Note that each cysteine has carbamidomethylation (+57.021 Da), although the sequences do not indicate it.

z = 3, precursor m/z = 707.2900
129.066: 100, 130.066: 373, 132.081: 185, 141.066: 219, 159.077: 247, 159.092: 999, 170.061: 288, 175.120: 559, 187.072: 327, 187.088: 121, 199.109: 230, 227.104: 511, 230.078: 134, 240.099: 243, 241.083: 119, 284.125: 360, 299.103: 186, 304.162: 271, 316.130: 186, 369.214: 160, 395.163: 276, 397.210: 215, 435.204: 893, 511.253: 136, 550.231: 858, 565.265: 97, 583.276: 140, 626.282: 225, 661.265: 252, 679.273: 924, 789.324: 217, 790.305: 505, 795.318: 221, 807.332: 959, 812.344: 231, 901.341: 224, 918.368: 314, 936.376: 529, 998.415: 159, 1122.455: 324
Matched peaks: {"y1": 175.120, "y2": 304.162, "y3": 435.204, "y4": 550.231, "y5": 679.273, "y6": 807.332, "y7": 936.376, "y8": 1122.455, "b2": 187.072, "b3": 284.125, "b6": 583.276, "b8": 812.344, "b10": 998.415, "y5-H2O": 661.265, "y6-H2O": 789.324, "y6-NH3": 790.305, "y7-H2O": 918.368, "b6-H2O": 565.265, "b8-NH3": 795.318, "a2": 159.077, "int(EP-CO)": 199.109, "int(EP)": 227.104, "int(ND)": 230.078, "int(EW)": 316.130, "int(PEGL)": 397.210, "int(PEGLN)": 511.253, "int(PEGLND)": 626.282, "immonium W": 159.092}
Candidates, best first:
- GEPEGLNDGEWEQEDMER	99%
Modified residues: none | Molecular formula: C86H126N24O37S | Calculated monoisotopic mass: 2118.8436 Da | Explained intensity: 82% | Neutral mass: 2118.848 Da | Residues the ladder does not order: G1-E2, E4-L6, N7-D8, G9-E10

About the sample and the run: The biological source of the sample is Homo sapiens. Fragmented by HCD.